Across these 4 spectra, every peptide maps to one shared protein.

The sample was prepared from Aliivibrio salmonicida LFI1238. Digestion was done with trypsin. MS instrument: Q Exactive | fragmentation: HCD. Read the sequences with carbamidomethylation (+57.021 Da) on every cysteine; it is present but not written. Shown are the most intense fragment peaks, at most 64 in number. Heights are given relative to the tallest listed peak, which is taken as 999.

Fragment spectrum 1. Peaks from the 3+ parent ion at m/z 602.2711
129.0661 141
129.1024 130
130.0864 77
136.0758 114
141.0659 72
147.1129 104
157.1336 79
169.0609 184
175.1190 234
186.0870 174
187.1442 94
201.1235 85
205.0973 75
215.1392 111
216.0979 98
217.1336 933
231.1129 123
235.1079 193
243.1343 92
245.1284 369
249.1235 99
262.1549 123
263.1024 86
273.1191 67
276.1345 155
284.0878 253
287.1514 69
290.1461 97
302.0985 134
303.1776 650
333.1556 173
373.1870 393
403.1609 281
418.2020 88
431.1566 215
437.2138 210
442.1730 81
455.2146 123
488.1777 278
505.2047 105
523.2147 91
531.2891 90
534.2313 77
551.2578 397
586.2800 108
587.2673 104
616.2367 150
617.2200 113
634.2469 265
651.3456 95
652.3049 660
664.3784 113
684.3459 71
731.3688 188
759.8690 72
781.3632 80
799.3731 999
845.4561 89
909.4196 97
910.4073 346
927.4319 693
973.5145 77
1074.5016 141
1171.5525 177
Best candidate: EGDFGQPFQFTNFRD
Probability: 0.99
Peak identities:
- b2-H2O, 169.0609
- int(GQ), 186.0870
- int(FG), 205.0973
- int(TN), 216.0979
- int(PF-CO), 217.1336
- int(FT-H2O), 231.1129
- int(DF-CO), 235.1079
- int(PF), 245.1284
- int(FT), 249.1235
- int(DF), 263.1024
- y2-NH3, 273.1191
- y4^2, 276.1345
- b3-H2O, 284.0878
- y2, 290.1461
- b3, 302.0985
- int(FGQ), 333.1556
- int(QPF), 373.1870
- b4-H2O, 431.1566
- y3, 437.2138
- y7-H2O^2, 455.2146
- b5-H2O, 488.1777
- y4-NH3, 534.2313
- y4, 551.2578
- y9^2, 586.2800
- b6-H2O, 616.2367
- b6-NH3, 617.2200
- b6, 634.2469
- y5, 652.3049
- y6-H2O, 781.3632
- y6, 799.3731
- y7-H2O, 909.4196
- y7-NH3, 910.4073
- y7, 927.4319
- y8, 1074.5016
- y9, 1171.5525

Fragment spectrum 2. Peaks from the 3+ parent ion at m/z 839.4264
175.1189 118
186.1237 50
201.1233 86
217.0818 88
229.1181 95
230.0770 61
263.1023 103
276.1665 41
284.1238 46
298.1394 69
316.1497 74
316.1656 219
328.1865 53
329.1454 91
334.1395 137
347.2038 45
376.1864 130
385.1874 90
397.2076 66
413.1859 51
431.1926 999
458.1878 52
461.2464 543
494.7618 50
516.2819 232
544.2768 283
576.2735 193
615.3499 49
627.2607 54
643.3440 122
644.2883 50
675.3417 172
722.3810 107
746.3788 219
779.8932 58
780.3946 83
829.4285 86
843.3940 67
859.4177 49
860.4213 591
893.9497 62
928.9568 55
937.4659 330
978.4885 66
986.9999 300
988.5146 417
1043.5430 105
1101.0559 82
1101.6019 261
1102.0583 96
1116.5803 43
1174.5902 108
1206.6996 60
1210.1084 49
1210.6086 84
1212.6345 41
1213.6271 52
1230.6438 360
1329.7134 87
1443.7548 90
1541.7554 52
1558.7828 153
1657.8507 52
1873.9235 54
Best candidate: PAFDIVSEVDNVELKNAVDNATR
Probability: 0.99
Peak identities:
- y1, 175.1189
- int(DI-CO), 201.1233
- int(SE), 217.0818
- int(DI), 229.1181
- int(DN), 230.0770
- int(FD), 263.1023
- y2, 276.1665
- int(VSE-H2O), 298.1394
- int(VSE), 316.1497
- b3, 316.1656
- int(DIV), 328.1865
- int(VDN), 329.1454
- int(AFD), 334.1395
- y3, 347.2038
- int(FDI), 376.1864
- b4-H2O, 413.1859
- b4, 431.1926
- int(EVDN), 458.1878
- y4, 461.2464
- y9^2, 494.7618
- a5, 516.2819
- b5, 544.2768
- y5, 576.2735
- a6, 615.3499
- b6, 643.3440
- y6, 675.3417
- y13^2, 722.3810
- y7, 746.3788
- y14^2, 779.8932
- y14^2 isotope, 780.3946
- y15^2, 829.4285
- y8-NH3, 843.3940
- b8, 859.4177
- y8, 860.4213
- y16^2, 893.9497
- y17-NH3^2, 928.9568
- y17^2, 937.4659
- y18-NH3^2, 978.4885
- y18^2, 986.9999
- y9, 988.5146
- y19^2, 1043.5430
- y20^2, 1101.0559
- y10, 1101.6019
- y21^2, 1174.5902
- y22^2, 1210.1084
- y22^2 isotope, 1210.6086
- y11-H2O, 1212.6345
- y11-NH3, 1213.6271
- y11, 1230.6438
- y12, 1329.7134
- y13, 1443.7548
- y14-NH3, 1541.7554
- y14, 1558.7828
- y15, 1657.8507
- y17, 1873.9235

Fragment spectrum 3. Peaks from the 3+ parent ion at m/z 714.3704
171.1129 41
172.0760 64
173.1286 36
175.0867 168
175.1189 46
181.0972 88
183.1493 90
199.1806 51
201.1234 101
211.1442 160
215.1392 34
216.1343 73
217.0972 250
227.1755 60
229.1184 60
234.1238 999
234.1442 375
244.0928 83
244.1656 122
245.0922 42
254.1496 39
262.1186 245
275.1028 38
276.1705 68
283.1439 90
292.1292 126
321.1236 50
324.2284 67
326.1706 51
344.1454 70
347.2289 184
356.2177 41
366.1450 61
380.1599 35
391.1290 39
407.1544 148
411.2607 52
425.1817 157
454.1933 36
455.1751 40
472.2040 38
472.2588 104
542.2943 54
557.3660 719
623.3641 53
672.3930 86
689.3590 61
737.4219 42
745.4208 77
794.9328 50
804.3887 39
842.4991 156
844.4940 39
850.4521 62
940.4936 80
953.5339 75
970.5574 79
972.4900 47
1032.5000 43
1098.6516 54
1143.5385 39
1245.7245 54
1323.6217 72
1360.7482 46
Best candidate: NFYQDIDFKQGIDPLISK
Probability: 0.99
Peak identities:
- int(GI), 171.1129
- int(IS-CO), 173.1286
- int(PL-CO), 183.1493
- int(LI-CO), 199.1806
- int(IS), 201.1234
- int(PL), 211.1442
- y2-H2O, 216.1343
- int(LI), 227.1755
- int(DI), 229.1184
- a2, 234.1238
- y2, 234.1442
- int(QD), 244.0928
- b2-NH3, 245.0922
- b2, 262.1186
- int(FK), 276.1705
- int(YQ), 292.1292
- int(PLI), 324.2284
- int(IDP), 326.1706
- int(DID), 344.1454
- y3, 347.2289
- int(YQD), 407.1544
- int(PLIS), 411.2607
- b3, 425.1817
- int(QDID), 472.2040
- y5, 557.3660
- y11^2, 623.3641
- y6, 672.3930
- y13^2, 737.4219
- y14^2, 794.9328
- y8, 842.4991
- y15-NH3^2, 850.4521
- y16^2, 940.4936
- y9-NH3, 953.5339
- y9, 970.5574
- y10, 1098.6516
- y11, 1245.7245
- y12, 1360.7482

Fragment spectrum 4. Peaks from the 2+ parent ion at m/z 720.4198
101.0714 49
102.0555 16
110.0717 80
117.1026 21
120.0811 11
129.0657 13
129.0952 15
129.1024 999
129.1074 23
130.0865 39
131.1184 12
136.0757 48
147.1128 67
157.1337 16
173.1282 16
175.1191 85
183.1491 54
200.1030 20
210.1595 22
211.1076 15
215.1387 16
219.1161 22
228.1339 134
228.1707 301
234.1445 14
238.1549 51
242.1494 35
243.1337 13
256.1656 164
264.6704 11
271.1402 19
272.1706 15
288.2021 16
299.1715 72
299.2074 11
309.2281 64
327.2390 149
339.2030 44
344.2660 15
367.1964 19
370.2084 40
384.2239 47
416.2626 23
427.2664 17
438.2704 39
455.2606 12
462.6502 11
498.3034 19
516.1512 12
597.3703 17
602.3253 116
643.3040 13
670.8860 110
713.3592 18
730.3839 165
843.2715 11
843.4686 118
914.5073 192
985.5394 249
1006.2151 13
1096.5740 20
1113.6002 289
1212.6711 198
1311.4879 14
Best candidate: VKVQAAIQGEQLR
Probability: 0.99
Peak identities:
- imm. Q, 101.0714
- imm. E, 102.0555
- y1, 175.1191
- int(QA), 200.1030
- b2-H2O, 210.1595
- int(VQ), 228.1339
- b2, 228.1707
- int(IQ), 242.1494
- int(AAI), 256.1656
- int(QAA), 271.1402
- y2, 288.2021
- int(VQA), 299.1715
- b3-H2O, 309.2281
- b3, 327.2390
- int(VQAA), 370.2084
- int(QAAI), 384.2239
- y3, 416.2626
- int(KVQA), 427.2664
- b4-NH3, 438.2704
- b6, 597.3703
- y5, 602.3253
- y12^2, 670.8860
- y6-NH3, 713.3592
- y6, 730.3839
- y7, 843.4686
- y8, 914.5073
- y9, 985.5394
- y10-NH3, 1096.5740
- y10, 1113.6002
- y11, 1212.6711

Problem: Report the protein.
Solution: Nucleotide-binding protein VSAL_I1728 (VSAL_I1728, B6EN03).

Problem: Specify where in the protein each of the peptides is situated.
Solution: PAFDIVSEVDNVELKNAVDNATR (2-24), NFYQDIDFKQGIDPLISK (88-105), VKVQAAIQGEQLR (116-128), EGDFGQPFQFTNFRD (146-160).

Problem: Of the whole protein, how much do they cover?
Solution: Of the 160 residues in the protein, the peptides cover 69, or 43%.